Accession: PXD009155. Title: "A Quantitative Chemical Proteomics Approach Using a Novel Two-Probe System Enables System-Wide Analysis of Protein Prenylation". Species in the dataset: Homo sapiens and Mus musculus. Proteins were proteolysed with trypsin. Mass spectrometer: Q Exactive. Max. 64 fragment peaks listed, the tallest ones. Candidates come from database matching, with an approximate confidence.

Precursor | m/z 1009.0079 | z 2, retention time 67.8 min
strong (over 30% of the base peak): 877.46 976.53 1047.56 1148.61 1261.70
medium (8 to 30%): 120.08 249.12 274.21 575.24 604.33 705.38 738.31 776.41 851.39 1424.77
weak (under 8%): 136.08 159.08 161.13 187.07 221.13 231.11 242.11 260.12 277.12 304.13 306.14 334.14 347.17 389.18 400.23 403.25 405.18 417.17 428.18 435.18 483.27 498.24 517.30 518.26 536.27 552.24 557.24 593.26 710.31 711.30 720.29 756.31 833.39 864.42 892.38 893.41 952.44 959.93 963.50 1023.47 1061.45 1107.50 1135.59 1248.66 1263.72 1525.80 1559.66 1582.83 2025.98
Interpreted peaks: no assignments
Proposed peptide: no confident match
Precursor neutral mass: 2016.001 Da